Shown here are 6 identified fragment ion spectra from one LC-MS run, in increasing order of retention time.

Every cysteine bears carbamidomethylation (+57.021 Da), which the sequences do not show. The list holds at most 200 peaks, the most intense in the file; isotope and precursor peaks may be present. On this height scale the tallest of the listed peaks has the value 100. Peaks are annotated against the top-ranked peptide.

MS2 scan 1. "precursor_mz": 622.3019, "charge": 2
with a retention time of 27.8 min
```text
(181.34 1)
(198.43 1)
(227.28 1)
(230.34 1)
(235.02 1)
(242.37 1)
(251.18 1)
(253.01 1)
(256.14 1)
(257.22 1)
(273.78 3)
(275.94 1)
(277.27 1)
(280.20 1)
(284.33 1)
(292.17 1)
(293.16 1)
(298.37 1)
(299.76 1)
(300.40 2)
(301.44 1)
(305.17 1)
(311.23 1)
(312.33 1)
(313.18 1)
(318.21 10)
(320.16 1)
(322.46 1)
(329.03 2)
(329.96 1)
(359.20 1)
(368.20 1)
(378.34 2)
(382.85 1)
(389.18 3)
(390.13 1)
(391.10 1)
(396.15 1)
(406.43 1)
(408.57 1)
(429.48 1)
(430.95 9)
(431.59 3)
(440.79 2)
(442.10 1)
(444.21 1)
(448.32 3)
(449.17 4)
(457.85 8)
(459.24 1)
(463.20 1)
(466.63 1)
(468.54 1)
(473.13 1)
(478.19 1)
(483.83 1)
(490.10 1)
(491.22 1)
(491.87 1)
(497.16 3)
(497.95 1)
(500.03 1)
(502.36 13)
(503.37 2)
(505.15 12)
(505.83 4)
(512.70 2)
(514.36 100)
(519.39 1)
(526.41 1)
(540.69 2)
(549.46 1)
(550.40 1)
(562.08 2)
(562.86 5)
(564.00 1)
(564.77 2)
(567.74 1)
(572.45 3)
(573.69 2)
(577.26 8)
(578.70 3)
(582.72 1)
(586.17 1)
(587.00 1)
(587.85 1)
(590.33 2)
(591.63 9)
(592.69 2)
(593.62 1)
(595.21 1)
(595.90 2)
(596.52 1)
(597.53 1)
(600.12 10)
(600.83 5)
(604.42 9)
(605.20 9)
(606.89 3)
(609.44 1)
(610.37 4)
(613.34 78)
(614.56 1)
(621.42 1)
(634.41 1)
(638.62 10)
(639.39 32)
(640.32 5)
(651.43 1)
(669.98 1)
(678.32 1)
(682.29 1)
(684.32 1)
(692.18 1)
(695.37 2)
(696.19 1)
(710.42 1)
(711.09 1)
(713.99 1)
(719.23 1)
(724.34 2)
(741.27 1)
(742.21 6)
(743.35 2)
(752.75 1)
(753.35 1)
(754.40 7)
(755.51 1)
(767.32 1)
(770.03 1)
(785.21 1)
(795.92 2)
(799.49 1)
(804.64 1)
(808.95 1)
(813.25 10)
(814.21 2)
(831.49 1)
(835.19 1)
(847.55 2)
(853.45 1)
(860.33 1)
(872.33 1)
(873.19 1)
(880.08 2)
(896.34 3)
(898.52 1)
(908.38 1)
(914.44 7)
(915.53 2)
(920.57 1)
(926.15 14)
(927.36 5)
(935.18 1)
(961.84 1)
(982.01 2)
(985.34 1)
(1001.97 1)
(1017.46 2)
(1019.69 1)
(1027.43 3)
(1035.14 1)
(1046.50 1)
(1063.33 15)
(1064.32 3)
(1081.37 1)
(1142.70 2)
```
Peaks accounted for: y2 +HR[Label:13C(6)] at 318.21 | y4 +AL at 502.36 | y5 +H at 639.39 | y6 +D at 754.40 | y7 +C at 914.44 | y7^2 at 457.85 | y8 +L at 1027.43 | y8^2 at 514.36 | b6 at 742.21 | b7 +A at 813.25 | b9 +LH at 1063.33 | y7-H2O at 896.34 | y8-H2O^2 at 505.15 | b6-H2O at 724.34 | a5 at 577.26 | parent-H2O^2 at 613.34 | y4 isotope at 503.37 | y5 isotope at 640.32 | b6 isotope at 743.35 | y6 isotope at 755.51 | b7 isotope at 814.21 | y7 isotope at 915.53 | b9 isotope at 1064.32
Interpretation: TDLCDHALHR[Label:13C(6)]
Assignment confidence: almost certain
PTMs: a heavy SILAC label on R10 | Molecular formula: C44[13C]6H80N18O17S | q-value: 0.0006 | Protein: Protein canopy homolog 2 (Cnpy2, Q9QXT0) | Residues: 168-177 | Measured neutral mass: 1242.589 Da

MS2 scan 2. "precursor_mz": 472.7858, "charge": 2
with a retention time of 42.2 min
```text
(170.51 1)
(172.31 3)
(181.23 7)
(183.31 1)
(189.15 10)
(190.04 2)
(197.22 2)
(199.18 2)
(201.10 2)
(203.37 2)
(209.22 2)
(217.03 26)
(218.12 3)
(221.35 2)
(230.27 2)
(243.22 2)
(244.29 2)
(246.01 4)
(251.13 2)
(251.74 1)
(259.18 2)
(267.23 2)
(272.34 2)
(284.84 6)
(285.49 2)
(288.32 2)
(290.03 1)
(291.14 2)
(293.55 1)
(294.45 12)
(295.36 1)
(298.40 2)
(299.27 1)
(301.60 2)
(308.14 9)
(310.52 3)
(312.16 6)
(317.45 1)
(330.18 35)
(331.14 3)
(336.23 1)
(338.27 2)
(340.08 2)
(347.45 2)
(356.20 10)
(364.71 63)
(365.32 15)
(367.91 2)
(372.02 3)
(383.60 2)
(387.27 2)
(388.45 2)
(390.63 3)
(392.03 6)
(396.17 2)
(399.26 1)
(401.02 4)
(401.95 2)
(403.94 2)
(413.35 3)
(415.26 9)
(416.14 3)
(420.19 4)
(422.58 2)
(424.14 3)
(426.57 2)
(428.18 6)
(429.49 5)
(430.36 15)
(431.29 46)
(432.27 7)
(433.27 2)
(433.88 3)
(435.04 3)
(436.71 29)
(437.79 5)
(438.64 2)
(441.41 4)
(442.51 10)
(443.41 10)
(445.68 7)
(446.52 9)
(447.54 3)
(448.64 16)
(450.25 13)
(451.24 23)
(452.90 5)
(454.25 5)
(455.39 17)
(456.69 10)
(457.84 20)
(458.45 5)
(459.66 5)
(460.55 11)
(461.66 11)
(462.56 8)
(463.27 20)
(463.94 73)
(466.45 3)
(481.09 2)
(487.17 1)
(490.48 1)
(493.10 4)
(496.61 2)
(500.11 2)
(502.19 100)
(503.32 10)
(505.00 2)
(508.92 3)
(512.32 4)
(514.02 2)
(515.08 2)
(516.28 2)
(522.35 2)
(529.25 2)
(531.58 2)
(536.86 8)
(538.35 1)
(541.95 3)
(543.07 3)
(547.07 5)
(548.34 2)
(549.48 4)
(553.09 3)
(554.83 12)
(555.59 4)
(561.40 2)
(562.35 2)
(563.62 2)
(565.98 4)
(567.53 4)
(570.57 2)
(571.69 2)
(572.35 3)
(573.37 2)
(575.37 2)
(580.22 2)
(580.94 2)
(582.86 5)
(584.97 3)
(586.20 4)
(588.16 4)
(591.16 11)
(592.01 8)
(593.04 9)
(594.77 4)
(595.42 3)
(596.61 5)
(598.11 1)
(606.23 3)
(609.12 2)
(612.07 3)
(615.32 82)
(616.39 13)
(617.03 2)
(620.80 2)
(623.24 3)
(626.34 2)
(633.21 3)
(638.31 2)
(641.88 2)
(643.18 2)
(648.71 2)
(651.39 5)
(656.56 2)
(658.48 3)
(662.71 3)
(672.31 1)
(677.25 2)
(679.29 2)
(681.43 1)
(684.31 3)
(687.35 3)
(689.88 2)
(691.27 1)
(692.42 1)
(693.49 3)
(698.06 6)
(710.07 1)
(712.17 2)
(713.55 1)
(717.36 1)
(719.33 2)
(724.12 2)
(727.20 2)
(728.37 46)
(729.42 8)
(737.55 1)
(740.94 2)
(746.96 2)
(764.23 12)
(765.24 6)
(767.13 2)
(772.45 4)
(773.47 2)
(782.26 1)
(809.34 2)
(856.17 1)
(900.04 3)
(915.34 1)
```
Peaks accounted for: y1 +R[Label:13C(6)] at 181.23 | y3 +HL at 431.29 | y4 +A at 502.19 | y5 +L at 615.32 | y5^2 at 308.14 | y6 +L at 728.37 | y6^2 at 364.71 | b2 +SE at 217.03 | b3 +L at 330.18 | b7 at 764.23 | b3-H2O at 312.16 | a2 at 189.15 | parent-H2O^2 at 463.94 | y3 isotope at 432.27 | y4 isotope at 503.32 | y5 isotope at 616.39 | y6 isotope at 729.42 | b7 isotope at 765.24
Interpretation: SELLAHLR[Label:13C(6)]
Assignment confidence: almost certain
PTMs: a heavy SILAC label on R8 | Molecular formula: C35[13C]6H71N13O12 | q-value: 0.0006 | Protein: Collagen alpha-3(VI) chain (Col6a3, E9PWQ3) | Residues: 699-706 | Measured neutral mass: 943.557 Da

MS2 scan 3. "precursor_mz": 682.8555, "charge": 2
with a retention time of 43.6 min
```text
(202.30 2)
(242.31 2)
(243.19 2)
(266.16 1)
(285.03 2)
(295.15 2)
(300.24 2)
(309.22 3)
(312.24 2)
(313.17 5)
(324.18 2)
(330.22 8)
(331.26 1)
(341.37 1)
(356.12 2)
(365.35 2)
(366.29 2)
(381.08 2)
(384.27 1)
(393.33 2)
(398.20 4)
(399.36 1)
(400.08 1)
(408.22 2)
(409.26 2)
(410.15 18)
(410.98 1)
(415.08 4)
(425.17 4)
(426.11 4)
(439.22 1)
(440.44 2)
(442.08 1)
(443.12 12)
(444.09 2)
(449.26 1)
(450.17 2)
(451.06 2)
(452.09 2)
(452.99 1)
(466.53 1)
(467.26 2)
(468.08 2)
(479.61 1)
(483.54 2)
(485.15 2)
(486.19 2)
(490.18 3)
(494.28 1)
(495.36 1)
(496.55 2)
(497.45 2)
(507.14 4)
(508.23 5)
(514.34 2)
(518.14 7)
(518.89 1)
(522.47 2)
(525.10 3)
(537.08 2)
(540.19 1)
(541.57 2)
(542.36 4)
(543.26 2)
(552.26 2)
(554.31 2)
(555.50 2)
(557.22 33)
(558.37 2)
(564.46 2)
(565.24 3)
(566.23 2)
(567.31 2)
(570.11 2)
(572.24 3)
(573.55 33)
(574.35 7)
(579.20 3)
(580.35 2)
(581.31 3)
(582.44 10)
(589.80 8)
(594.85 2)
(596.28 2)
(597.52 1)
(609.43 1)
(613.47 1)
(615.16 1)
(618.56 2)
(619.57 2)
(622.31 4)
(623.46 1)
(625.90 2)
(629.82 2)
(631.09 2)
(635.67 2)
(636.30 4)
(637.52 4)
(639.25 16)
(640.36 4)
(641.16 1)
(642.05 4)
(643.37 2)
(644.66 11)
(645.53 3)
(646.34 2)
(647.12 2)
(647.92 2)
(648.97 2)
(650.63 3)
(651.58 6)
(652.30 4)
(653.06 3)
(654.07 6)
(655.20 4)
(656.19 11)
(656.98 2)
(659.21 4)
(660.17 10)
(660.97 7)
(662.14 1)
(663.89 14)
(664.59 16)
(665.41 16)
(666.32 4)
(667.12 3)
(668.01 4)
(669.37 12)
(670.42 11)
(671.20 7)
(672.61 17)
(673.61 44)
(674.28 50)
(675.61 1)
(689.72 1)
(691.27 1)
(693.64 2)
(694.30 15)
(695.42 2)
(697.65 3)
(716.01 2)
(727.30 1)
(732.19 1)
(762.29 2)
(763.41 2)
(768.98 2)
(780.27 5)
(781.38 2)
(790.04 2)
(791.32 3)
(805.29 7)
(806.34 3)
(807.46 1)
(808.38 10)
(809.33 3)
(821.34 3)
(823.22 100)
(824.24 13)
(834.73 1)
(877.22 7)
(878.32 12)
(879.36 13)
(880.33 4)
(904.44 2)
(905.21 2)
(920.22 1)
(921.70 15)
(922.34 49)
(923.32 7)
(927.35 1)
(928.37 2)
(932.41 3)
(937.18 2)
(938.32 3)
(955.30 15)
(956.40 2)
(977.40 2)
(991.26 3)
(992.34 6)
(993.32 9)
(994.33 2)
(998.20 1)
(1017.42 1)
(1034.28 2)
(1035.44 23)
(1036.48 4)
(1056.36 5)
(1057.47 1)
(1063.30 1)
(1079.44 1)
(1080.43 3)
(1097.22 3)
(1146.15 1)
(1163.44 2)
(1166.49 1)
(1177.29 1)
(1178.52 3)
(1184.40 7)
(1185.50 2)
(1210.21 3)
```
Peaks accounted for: y2 +QR[Label:13C(6)] at 309.22 | y3 +T at 410.15 | y4 +F at 557.22 | y5 +H at 694.30 | y6 +E at 823.22 | y7 +V at 922.34 | y8 +L at 1035.44 | y9^2 +Q at 582.44 | y10^2 +N at 639.25 | b3 +SNQ at 330.22 | b4 +L at 443.12 | b7 +VEH at 808.38 | b8 +F at 955.30 | b9 +T at 1056.36 | b10 +Q at 1184.40 | y6-H2O at 805.29 | y7-H2O at 904.44 | b4-H2O at 425.17 | b7-NH3 at 791.32 | b8-NH3 at 938.32 | a4 at 415.08 | parent-H2O^2 at 673.61 | y3 isotope at 410.98 | b4 isotope at 444.09 | y4 isotope at 558.37 | y5 isotope at 695.42 | b7 isotope at 809.33 | y6 isotope at 824.24 | y7 isotope at 923.32 | b8 isotope at 956.40 | y8 isotope at 1036.48 | b9 isotope at 1057.47 | b10 isotope at 1185.50
Interpretation: SNQLVEHFTQR[Label:13C(6)]
Assignment confidence: almost certain
PTMs: a heavy SILAC label on R11 | Molecular formula: C52[13C]6H91N19O19 | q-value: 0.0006 | Protein: Chondroitin sulfate proteoglycan 4 (Cspg4, Q8VHY0) | Residues: 2111-2121 | Measured neutral mass: 1363.696 Da

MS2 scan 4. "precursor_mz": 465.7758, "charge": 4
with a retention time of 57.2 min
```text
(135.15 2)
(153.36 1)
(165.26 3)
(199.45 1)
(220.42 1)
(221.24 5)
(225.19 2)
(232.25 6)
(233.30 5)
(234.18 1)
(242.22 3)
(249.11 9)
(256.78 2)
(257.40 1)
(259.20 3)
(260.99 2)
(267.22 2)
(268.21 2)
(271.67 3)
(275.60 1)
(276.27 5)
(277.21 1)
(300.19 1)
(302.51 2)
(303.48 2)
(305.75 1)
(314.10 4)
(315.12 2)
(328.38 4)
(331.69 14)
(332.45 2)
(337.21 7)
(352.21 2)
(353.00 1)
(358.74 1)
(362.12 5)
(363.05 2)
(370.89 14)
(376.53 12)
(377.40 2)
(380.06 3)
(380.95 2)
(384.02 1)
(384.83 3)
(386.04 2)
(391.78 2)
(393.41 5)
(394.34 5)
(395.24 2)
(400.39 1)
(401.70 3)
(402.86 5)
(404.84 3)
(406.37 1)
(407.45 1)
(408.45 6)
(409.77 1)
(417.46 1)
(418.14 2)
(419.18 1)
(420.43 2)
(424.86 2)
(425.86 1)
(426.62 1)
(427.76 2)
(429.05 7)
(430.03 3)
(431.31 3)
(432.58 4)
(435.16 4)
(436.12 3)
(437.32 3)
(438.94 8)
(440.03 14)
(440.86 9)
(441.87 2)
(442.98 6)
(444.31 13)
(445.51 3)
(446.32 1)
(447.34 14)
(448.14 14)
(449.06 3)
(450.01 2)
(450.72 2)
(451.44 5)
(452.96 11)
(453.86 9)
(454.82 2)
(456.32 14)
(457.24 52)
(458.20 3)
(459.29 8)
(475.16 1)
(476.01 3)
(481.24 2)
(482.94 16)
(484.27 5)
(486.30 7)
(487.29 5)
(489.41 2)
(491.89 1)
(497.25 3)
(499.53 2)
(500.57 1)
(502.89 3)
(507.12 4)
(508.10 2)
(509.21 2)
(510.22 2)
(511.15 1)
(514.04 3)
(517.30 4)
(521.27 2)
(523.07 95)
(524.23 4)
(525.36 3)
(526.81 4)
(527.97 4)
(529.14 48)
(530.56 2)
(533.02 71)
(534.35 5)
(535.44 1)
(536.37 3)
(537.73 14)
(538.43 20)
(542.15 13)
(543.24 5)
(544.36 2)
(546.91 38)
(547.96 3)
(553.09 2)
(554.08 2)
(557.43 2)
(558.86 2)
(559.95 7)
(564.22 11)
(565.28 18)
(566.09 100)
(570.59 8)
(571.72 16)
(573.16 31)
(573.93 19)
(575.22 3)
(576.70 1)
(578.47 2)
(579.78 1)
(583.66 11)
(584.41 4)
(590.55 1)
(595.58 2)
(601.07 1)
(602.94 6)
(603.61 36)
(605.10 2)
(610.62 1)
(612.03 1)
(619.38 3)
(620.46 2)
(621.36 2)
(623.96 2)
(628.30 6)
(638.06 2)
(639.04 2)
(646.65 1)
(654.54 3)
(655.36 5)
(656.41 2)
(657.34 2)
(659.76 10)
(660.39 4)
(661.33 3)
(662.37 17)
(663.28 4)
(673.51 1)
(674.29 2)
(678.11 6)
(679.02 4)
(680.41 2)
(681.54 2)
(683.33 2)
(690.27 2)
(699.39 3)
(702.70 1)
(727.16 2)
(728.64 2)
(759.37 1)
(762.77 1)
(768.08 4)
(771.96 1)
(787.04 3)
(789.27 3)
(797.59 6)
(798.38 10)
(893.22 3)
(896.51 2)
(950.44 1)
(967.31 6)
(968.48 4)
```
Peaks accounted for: y3 +AIK[Label:13C(6)] at 337.21 | y5 +VE at 565.28 | y6 +P at 662.37 | y6^2 at 331.69 | y8^2 +PK[Label:13C(6)] at 447.34 | y9^2 +A at 482.94 | y10^2 +Q at 546.91 | y11^2 +I at 603.61 | y12^2 +I at 659.76 | y14^3 +EH at 529.14 | y15^3 +Q at 571.72 | b4 at 542.15 | b9^2 at 533.02 | b14^2 at 798.38 | y2-NH3 at 249.11 | y4-H2O at 448.14 | y10-H2O^2 at 537.73 | y4-H2O isotope at 449.06 | b4 isotope at 543.24 | y6 isotope at 663.28
Interpretation: FQEHIIQAPK[Label:13C(6)]PVEAIK[Label:13C(6)]
Assignment confidence: almost certain
PTMs: a heavy SILAC label on K10 and a heavy SILAC label on K16 | Molecular formula: C74[13C]12H138N22O23 | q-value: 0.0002 | Protein: Cysteine and histidine-rich domain-containing protein 1 (Chordc1, Q9D1P4) | Residues: 92-107 | Measured neutral mass: 1859.074 Da

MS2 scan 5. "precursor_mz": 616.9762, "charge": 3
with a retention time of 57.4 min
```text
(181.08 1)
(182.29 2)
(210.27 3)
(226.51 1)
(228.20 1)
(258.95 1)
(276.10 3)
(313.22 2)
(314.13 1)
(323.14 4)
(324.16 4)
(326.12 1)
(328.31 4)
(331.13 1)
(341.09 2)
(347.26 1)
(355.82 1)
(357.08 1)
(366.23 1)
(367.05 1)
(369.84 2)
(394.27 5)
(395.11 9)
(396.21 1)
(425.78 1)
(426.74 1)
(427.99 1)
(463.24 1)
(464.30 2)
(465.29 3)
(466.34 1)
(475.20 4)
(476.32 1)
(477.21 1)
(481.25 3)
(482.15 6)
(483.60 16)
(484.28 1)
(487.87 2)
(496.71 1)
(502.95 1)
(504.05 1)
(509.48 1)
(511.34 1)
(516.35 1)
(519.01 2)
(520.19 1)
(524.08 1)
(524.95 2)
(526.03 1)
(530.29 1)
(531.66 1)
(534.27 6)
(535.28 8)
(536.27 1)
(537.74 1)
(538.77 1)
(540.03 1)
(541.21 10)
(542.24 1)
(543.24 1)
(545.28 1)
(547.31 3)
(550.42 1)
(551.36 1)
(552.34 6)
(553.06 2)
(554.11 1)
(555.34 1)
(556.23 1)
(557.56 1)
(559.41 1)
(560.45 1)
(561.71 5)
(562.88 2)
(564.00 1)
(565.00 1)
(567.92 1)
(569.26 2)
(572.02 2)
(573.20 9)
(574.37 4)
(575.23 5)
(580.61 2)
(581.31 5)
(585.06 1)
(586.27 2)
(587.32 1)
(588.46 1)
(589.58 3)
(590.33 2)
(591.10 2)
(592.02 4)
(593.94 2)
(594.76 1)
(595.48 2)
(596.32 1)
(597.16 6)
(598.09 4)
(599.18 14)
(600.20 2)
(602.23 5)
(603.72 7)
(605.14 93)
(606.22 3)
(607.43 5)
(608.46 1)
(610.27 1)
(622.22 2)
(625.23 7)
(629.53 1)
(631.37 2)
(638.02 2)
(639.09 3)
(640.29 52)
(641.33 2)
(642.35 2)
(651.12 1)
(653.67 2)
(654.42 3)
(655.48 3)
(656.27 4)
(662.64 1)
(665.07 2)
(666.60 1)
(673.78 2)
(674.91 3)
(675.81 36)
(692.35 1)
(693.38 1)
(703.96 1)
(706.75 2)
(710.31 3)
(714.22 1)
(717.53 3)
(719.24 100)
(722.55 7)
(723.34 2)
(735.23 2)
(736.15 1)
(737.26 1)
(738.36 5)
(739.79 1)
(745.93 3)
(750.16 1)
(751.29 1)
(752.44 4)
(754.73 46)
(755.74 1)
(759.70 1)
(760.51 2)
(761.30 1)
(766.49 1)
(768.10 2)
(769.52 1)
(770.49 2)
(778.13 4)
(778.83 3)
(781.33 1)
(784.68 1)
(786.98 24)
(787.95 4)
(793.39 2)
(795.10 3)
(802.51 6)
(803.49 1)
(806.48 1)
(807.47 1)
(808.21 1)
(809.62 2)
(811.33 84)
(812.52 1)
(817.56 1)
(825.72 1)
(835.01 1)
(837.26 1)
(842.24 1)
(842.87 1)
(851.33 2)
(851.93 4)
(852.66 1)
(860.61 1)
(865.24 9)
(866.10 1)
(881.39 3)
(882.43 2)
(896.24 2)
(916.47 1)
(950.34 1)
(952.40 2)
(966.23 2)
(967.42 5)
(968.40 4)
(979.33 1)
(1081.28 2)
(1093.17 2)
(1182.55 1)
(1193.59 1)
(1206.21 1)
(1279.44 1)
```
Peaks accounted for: y2 +FR[Label:13C(6)] at 328.31 | y3 +H at 465.29 | y4 +C at 625.23 | y5 +L at 738.36 | y7^2 +NN at 483.60 | y8^2 +D at 541.21 | y9^2 +T at 592.02 | y10^2 +P at 640.29 | y11^2 +A at 675.81 | y12^2 +S at 719.24 | y13^2 +A at 754.73 | y14^2 +L at 811.33 | b3 +QVL at 341.09 | y14-H2O^3 at 535.28 | b4-H2O at 394.27 | b5-H2O at 481.25 | b6-H2O at 552.34 | y9^3 or b4-NH3 at 395.11 | y3 isotope at 466.34
Interpretation: QVLASAPTDNNLCHFR[Label:13C(6)]
Assignment confidence: almost certain
PTMs: a heavy SILAC label on R16 | Molecular formula: C72[13C]6H123N25O25S | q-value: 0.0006 | Protein: Pyrroline-5-carboxylate reductase 3 (Pycr3, Q9DCC4) | Residues: 37-52 | Measured neutral mass: 1847.907 Da

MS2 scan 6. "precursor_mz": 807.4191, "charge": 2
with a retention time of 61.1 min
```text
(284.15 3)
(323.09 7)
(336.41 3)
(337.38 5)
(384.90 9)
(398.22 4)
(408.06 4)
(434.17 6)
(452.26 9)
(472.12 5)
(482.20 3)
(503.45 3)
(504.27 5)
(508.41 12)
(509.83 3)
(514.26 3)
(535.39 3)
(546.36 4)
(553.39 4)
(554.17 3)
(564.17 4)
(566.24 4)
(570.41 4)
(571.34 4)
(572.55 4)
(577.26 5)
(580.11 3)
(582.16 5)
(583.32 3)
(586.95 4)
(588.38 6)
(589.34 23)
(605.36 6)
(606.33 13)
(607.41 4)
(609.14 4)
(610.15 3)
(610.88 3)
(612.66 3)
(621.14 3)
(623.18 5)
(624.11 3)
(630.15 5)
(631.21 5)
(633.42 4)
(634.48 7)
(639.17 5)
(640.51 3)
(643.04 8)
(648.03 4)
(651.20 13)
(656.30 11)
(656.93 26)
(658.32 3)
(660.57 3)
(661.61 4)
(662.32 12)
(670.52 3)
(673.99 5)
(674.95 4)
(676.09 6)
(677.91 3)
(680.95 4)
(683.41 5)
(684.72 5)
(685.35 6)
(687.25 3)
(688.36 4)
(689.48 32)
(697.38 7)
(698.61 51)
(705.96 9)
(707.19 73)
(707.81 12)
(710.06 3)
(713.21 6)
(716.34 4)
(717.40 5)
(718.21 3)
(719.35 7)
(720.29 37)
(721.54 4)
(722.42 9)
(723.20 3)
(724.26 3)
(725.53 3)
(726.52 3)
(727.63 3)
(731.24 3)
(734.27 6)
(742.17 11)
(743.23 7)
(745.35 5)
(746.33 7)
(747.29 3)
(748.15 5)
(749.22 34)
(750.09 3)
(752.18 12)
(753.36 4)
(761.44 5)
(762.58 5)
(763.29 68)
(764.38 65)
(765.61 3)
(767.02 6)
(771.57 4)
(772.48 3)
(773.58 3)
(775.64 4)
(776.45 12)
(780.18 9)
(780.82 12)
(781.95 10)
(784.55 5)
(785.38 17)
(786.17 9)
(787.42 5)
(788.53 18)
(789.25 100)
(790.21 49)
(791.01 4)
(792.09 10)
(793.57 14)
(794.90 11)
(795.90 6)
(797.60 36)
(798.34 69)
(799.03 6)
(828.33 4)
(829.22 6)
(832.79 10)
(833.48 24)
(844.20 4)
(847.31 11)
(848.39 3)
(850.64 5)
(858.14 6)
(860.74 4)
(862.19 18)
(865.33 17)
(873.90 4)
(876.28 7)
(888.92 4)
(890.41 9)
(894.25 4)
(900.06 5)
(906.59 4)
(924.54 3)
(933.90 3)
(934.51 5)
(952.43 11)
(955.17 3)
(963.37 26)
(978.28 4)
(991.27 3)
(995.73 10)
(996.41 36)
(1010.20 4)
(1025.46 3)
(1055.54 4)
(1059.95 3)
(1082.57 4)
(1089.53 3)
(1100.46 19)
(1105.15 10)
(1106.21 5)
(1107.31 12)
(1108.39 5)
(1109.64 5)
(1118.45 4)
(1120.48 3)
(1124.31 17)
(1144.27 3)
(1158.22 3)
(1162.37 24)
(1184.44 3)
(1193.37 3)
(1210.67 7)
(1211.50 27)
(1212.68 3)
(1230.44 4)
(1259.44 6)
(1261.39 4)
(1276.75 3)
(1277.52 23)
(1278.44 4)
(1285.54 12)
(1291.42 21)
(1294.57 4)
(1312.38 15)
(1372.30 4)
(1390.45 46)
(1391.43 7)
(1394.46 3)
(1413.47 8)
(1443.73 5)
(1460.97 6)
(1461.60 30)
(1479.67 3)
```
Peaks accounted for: y3 +VAK[Label:13C(6)] at 323.09 | y4 +E at 452.26 | y5 +H at 589.34 | y6 +M at 720.29 | y7 +L at 833.48 | y8 +Y at 996.41 | y9 +Q at 1124.31 | y10 +S at 1211.50 | y10^2 at 606.33 | y11 +T at 1312.38 | y11^2 at 656.93 | y12 +T at 1413.47 | y12^2 at 707.19 | b9 at 1025.46 | b10 +H at 1162.37 | b11 +E at 1291.42 | b12 +V at 1390.45 | b13 +A at 1461.60 | y11-H2O at 1294.57 | b3-H2O at 284.15 | b5-H2O at 472.12 | b7-H2O at 763.29 | parent-H2O^2 at 798.34 | y10 isotope at 1212.68 | b12 isotope at 1391.43
Interpretation: SLTTSQYLMHEVAK[Label:13C(6)]
Assignment confidence: almost certain
PTMs: a heavy SILAC label on K14 | Molecular formula: C64[13C]6H114N18O23S | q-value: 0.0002 | Protein: Constitutive coactivator of PPAR-gamma-like protein 1 (FAM120A, Q6A0A9) | Residues: 211-224 | Measured neutral mass: 1612.824 Da

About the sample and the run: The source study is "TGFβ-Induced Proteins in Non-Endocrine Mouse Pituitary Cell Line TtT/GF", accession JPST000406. The sample was prepared from Mus musculus. Sample conditions: strain: TtT/GF; material: cultured cells; silac mix: vehicle (light) and TGFβ (heavy); fraction: fraction 14. Digestion enzyme: trypsin. The experiment used LTQ Orbitrap as its mass spectrometer. Fragment tolerance: 0.5 m/z.